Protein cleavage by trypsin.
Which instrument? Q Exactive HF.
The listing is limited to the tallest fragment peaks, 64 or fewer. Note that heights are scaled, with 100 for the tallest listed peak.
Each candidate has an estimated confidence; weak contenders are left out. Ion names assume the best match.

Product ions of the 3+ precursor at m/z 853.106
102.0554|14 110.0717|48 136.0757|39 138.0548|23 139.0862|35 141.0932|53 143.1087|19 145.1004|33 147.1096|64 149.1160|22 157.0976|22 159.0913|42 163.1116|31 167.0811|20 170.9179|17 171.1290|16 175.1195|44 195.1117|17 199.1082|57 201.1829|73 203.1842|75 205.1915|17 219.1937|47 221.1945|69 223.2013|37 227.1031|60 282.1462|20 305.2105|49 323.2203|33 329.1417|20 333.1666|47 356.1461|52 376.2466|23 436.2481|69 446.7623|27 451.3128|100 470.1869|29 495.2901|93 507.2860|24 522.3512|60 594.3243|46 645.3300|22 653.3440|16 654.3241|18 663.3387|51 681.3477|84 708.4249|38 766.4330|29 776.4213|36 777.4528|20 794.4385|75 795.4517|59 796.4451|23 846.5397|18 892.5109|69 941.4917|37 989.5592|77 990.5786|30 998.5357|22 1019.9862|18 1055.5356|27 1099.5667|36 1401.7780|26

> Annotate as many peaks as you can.
102.0554: imm(E); 159.0913: imm(W); 195.1117: internal PP; 305.2105: whole tag; 436.2481: b1; 446.7623: y5^2; 451.3128: y1; 470.1869: internal PEEN; 495.2901: y6^2; 507.2860: b2; 522.3512: y2; 594.3243: b3; 663.3387: b4-H2O; 681.3477: b4; 708.4249: y3; 766.4330: a5; 776.4213: b5-H2O; 777.4528: y4-H2O; 794.4385: b5; 795.4517: y4; 892.5109: y5; 941.4917: b6; 989.5592: y6; 998.5357: b7; 1099.5667: b8

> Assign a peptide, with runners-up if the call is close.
{"(+304.21)-MASSIFGTPEENPPSWAK(+304.21)": "very high, 99%"}

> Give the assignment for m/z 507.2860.
m/z 507.2860 is due to b2, that is, the first 2 residues (MA), charge 1+.

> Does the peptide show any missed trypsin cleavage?
Zero missed sites.